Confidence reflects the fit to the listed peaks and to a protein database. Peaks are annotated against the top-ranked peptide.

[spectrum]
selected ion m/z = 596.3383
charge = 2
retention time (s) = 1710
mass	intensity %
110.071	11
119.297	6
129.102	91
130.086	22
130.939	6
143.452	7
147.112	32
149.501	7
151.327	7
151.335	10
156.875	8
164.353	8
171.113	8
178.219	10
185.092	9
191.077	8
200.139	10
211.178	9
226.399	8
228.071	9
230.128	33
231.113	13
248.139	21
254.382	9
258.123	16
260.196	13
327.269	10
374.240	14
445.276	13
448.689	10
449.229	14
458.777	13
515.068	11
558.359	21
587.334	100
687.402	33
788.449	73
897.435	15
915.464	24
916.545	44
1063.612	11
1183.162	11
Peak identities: y1 +K = 147.112, y2 +L = 260.196, y3 +N = 374.240, y4 +A = 445.276, y5 +L = 558.359, y6 +E = 687.402, y7 +T = 788.449, y8 +K = 916.545, y8(2+) = 458.777, y9 +F = 1063.612, y1-H2O = 129.102, y1-NH3 = 130.086, b2-H2O = 258.123, a2 = 248.139, p-H2O(2+) = 587.334
Sequence: QFKTELANLK [99%]
PTMs: none; Error: -3.2 ppm; Bonds covered: 9 of 9; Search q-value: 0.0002; Protein: MscS Mechanosensitive ion channel (Fjoh_2049, A5FI89); Species: Flavobacterium johnsoniae; Precursor neutral mass: 1190.662 Da

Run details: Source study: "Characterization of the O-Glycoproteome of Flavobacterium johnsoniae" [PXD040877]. The sample was taken from Flavobacterium johnsoniae UW101. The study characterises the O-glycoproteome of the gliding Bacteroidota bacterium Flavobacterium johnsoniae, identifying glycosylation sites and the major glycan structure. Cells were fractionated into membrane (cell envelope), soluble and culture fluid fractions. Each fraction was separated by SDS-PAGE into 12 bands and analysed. Conditions of this sample: strain: UW101; extract: SDS-PAGE gel bands, trypsin digest. The protease used was trypsin. The instrument in this experiment was Orbitrap Fusion Lumos.